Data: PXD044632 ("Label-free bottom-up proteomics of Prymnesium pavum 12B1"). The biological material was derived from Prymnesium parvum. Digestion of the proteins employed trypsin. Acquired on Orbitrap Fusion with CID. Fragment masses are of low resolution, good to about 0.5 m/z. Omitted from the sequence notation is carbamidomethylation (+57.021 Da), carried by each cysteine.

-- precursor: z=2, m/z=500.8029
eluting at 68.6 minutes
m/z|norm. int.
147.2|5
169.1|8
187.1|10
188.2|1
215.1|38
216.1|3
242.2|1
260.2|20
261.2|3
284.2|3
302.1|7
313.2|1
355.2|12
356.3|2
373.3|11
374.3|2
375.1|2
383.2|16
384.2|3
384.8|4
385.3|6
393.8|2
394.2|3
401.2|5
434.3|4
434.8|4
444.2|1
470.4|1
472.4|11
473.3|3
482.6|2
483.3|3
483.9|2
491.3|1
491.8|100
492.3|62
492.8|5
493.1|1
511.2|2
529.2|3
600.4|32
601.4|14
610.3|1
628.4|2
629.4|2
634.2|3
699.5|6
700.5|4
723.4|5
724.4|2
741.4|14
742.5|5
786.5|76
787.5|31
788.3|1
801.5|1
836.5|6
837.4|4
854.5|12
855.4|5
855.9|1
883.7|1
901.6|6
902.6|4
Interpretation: VDSVQVLLK
Reliability: 0.99
Modified residues: none
Calculated mass: 999.5964 Da
Precursor mass error: -5.2 ppm
Backbone bonds with an ion: 8 of 8
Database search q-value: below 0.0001
Measured neutral mass: 999.591 Da
Peak identities:
147.2 y1+
187.1 a2+
215.1 b2+
260.2 y2+
284.2 b3-H2O+
302.1 b3+
355.2 y3-H2O+
373.3 y3+
374.3 y3+ M+1
383.2 b4-H2O+
384.2 b4-H2O+ M+1
401.2 b4+
472.4 y4+
473.3 y4+ M+1
491.8 parent-H2O++
529.2 b5+
600.4 y5+
601.4 y5+ M+1
628.4 b6+
699.5 y6+
723.4 b7-H2O+
741.4 b7+
742.5 b7+ M+1
786.5 y7+
787.5 y7+ M+1
836.5 b8-H2O+
837.4 b8-H2O+ M+1
854.5 b8+
855.4 b8+ M+1
901.6 y8+
902.6 y8+ M+1